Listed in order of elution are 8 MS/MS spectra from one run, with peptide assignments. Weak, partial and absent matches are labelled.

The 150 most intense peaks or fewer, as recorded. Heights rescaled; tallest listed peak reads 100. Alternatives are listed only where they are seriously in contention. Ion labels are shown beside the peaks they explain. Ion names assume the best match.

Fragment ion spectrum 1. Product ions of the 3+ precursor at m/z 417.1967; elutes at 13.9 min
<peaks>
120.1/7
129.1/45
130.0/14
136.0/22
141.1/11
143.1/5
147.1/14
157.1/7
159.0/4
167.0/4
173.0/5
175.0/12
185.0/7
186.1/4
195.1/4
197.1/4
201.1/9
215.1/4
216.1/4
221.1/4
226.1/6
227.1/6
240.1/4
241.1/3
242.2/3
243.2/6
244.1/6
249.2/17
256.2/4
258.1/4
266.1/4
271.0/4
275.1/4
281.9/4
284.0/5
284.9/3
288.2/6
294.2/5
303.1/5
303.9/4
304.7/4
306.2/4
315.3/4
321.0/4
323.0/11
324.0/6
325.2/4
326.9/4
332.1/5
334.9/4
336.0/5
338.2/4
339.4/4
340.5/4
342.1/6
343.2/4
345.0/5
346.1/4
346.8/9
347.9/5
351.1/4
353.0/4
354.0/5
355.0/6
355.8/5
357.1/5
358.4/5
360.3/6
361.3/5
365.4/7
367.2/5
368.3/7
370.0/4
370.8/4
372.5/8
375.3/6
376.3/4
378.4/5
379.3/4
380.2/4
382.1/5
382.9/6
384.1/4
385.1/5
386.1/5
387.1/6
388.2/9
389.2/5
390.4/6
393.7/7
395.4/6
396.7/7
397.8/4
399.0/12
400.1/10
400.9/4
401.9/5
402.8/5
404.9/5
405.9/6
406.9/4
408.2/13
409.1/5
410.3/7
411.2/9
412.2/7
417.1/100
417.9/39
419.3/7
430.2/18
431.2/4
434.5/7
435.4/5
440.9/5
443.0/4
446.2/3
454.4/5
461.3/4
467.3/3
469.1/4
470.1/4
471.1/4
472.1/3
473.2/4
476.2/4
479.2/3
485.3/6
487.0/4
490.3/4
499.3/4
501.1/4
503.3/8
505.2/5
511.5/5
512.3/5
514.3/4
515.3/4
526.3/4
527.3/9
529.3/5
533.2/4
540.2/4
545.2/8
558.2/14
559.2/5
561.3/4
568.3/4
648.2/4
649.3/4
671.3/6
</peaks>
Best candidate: no peptide assigned

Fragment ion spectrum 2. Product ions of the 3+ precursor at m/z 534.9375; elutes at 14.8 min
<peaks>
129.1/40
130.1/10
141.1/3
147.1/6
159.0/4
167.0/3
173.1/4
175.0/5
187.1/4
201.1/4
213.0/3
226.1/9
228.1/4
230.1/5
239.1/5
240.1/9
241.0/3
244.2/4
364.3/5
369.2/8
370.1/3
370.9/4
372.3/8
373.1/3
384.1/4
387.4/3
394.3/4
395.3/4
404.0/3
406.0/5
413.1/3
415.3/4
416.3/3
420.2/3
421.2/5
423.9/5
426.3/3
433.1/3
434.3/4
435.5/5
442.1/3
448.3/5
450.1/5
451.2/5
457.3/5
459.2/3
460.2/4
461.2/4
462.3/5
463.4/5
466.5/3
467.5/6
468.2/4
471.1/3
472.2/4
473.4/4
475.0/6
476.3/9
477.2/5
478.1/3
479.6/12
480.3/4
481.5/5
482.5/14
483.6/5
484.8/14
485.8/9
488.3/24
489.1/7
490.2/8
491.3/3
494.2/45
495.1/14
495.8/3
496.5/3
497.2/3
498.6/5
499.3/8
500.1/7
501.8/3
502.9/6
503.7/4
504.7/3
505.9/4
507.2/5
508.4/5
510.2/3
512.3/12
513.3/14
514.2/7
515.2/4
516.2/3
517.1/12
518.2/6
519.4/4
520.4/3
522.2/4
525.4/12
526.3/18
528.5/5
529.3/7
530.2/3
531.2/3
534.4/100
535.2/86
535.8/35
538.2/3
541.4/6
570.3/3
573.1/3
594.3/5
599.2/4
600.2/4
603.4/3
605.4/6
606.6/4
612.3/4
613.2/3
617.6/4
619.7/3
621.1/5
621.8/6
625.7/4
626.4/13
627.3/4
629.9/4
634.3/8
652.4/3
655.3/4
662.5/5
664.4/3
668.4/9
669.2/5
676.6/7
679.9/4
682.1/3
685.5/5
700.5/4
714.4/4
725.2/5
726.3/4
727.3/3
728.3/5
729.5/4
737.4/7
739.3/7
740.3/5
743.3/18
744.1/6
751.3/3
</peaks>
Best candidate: no peptide assigned

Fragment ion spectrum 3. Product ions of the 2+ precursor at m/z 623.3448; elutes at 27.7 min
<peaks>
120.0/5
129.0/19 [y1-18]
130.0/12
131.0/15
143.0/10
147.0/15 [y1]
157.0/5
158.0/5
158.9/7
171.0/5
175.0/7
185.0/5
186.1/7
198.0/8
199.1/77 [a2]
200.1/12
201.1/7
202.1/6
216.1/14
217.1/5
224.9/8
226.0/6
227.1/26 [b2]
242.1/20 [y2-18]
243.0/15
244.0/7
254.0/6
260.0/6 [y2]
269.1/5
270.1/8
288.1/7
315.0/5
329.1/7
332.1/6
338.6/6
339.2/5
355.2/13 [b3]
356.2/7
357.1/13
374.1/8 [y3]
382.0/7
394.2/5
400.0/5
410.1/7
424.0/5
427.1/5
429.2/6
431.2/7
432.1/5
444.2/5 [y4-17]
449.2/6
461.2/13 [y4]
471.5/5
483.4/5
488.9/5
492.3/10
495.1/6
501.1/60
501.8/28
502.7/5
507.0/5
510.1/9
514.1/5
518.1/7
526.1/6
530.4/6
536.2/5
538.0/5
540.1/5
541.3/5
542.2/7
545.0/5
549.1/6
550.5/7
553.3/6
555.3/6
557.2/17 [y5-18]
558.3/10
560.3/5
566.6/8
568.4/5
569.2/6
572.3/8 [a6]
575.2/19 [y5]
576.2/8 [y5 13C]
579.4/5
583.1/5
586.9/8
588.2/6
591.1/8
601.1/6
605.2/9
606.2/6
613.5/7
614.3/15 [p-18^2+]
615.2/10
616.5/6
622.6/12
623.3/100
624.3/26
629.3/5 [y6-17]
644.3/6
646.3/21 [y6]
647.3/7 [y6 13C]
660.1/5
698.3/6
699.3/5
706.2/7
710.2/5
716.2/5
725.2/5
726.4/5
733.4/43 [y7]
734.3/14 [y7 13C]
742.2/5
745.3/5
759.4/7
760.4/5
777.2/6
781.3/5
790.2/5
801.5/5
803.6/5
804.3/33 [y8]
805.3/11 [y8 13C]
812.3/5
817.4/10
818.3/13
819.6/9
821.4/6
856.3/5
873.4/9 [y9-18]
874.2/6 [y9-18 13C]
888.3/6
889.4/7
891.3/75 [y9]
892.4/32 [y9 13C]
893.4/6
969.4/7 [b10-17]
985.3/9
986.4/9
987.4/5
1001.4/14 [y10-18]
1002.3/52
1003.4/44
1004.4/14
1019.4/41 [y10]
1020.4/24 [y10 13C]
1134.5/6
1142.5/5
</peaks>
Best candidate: LIQSASANSNLK [99%]

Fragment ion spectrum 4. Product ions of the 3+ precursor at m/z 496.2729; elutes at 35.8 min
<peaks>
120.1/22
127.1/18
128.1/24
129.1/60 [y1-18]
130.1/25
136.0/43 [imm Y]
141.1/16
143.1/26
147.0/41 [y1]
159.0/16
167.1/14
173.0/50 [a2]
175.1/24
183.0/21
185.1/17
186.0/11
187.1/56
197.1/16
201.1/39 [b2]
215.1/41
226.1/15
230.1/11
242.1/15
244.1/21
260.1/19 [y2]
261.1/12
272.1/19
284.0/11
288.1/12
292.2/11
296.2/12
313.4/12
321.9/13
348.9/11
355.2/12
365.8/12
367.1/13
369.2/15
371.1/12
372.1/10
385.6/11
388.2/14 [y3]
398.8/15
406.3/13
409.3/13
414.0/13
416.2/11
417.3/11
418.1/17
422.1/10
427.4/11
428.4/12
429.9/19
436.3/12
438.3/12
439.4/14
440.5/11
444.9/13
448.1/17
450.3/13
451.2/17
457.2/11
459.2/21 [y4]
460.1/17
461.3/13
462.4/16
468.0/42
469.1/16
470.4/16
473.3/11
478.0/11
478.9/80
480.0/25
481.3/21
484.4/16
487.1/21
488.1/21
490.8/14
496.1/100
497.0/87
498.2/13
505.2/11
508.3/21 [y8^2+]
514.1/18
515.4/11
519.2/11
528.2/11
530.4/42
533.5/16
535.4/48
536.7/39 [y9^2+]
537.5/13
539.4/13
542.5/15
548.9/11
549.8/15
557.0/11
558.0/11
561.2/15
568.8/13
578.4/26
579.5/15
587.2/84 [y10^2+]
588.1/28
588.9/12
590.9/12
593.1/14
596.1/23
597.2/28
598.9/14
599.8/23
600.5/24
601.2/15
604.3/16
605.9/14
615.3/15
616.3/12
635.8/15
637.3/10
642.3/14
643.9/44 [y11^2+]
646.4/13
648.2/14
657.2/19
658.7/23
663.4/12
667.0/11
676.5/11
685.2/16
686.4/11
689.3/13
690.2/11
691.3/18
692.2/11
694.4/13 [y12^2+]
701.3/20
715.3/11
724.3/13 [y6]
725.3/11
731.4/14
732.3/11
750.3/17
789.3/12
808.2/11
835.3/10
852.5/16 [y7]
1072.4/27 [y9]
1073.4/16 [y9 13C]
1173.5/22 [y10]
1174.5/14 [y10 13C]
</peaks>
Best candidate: VTITGYQQHAQLK [99%]

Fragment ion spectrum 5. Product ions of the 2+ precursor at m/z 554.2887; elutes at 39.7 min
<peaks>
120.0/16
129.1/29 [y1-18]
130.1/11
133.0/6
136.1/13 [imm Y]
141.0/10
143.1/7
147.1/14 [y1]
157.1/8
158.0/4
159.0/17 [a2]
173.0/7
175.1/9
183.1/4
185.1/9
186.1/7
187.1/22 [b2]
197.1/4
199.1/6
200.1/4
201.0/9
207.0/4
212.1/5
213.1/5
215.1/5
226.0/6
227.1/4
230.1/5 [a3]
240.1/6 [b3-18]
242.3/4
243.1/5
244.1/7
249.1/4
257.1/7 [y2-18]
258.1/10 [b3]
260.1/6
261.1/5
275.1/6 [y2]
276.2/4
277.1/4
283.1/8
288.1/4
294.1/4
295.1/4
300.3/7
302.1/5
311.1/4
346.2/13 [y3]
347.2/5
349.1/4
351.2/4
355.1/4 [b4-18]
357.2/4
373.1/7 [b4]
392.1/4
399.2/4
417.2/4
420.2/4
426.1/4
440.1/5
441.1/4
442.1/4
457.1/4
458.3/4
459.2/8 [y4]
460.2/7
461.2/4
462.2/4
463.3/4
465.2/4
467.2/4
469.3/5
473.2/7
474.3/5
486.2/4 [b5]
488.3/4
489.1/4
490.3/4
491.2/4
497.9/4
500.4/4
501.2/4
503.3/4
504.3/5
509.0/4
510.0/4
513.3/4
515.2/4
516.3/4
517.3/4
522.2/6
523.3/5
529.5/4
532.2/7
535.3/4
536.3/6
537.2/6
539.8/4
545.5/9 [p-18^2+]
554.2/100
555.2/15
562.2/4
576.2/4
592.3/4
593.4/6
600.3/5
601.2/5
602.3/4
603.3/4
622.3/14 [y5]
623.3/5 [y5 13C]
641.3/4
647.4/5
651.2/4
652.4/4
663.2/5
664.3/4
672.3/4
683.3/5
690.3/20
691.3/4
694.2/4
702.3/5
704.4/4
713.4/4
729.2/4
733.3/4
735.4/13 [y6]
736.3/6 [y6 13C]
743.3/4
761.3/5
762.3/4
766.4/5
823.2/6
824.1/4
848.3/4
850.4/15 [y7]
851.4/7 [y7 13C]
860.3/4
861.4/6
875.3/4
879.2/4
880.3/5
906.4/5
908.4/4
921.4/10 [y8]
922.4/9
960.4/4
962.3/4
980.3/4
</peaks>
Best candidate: ADADLYIAQK [99%]

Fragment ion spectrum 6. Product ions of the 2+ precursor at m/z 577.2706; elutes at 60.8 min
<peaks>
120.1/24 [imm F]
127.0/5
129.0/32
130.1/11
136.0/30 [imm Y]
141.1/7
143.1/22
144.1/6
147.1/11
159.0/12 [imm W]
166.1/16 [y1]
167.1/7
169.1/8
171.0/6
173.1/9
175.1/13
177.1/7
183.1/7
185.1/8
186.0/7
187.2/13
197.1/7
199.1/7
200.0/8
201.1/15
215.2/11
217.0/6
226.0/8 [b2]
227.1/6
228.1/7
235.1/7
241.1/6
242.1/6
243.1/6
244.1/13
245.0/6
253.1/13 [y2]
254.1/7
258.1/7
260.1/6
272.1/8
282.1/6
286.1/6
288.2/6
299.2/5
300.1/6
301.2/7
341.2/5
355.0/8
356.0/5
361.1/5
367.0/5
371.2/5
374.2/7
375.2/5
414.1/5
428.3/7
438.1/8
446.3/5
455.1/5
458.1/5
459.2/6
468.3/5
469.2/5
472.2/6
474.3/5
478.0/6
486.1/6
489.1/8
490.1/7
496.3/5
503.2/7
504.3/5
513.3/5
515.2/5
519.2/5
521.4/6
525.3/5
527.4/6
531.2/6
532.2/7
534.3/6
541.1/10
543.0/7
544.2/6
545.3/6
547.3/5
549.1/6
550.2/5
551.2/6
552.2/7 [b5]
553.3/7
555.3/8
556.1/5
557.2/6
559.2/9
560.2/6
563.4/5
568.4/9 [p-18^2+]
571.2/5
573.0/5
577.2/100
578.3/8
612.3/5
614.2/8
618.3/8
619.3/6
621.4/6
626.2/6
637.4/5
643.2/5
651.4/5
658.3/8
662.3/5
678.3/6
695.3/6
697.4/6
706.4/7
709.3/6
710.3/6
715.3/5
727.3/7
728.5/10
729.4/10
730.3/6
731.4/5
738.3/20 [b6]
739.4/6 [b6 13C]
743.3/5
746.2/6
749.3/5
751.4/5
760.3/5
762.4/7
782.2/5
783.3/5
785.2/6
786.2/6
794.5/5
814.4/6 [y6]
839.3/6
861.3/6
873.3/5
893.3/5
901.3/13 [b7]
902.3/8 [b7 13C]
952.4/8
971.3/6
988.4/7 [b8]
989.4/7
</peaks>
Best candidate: KPNPDWYSF [75%]

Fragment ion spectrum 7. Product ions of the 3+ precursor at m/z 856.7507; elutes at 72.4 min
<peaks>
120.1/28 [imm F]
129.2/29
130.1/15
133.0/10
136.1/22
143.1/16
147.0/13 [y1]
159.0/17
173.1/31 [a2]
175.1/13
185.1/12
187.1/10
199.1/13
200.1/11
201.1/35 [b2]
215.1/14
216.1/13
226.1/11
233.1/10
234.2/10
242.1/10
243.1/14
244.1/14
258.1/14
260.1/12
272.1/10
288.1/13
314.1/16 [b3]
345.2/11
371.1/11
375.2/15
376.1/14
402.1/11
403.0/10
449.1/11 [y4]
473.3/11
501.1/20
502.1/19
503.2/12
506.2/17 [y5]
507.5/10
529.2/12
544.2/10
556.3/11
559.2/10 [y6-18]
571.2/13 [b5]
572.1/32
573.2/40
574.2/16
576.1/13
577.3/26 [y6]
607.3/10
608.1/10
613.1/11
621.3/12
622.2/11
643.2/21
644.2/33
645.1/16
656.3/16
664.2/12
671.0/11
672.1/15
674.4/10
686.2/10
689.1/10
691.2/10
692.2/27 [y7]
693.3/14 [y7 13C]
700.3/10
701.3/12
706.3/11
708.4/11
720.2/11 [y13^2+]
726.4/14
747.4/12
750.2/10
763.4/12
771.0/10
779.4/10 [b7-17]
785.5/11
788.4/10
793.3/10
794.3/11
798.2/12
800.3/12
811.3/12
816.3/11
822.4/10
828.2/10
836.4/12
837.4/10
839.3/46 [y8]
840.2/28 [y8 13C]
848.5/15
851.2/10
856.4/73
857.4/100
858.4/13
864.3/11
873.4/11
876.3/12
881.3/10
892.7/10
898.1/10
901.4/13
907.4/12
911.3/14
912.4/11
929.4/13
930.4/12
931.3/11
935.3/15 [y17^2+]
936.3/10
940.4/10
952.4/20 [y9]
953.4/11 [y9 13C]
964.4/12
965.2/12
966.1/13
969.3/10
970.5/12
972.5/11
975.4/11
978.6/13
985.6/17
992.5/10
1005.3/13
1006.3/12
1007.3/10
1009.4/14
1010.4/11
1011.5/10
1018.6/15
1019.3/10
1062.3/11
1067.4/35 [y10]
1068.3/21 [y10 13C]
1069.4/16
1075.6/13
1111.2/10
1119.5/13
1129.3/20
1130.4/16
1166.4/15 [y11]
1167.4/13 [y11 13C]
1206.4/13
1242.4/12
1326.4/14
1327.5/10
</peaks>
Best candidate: SLIEQKPDM[Oxidation]AIC[Carbamidomethyl]VDLFDAGSNTK [99%]

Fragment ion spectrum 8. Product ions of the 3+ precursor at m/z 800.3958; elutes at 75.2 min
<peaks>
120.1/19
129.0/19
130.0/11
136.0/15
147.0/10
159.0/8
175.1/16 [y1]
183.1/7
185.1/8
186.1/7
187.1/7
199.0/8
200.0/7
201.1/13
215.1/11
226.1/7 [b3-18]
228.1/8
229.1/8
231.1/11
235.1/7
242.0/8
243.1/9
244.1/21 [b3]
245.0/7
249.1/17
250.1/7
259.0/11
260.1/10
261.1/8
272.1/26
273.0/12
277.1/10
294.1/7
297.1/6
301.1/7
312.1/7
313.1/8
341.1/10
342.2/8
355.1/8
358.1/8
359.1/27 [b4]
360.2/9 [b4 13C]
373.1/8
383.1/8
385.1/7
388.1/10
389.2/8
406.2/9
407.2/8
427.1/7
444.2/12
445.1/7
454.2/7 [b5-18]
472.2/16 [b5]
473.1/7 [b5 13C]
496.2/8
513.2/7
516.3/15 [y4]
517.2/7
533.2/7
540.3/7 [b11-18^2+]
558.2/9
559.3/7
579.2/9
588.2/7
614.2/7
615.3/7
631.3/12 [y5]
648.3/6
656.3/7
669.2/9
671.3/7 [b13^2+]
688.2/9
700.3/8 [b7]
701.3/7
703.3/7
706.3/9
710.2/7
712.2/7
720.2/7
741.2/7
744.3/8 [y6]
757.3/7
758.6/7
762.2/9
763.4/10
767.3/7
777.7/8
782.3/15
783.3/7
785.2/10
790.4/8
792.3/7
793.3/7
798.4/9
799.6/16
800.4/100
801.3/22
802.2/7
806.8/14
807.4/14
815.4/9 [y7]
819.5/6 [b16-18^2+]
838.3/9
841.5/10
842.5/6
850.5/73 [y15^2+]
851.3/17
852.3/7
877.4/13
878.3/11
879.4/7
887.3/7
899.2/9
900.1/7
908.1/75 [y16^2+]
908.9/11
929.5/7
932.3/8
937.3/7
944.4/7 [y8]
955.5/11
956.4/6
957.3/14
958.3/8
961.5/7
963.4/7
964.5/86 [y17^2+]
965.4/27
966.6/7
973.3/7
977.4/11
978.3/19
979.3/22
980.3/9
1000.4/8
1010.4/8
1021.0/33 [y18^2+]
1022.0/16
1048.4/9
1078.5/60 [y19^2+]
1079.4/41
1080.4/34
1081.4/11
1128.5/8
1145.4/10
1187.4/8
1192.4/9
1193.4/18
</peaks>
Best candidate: SGVDIIDSPGRDENEALDELVR [99%]

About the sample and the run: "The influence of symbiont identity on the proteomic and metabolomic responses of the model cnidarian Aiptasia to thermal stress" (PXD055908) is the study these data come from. Organism(s): Exaiptasia diaphana. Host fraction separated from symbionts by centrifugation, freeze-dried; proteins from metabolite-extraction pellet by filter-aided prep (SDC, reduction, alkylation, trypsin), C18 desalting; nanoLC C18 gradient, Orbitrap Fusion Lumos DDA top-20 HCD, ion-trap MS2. Sample details: material: host tissue fraction (symbionts removed). Proteins were subjected to digestion with trypsin. Mass spectrometer: Orbitrap Fusion Lumos. Fragmentation method: HCD. Fragments were measured at unit resolution, so match them within 0.5 m/z.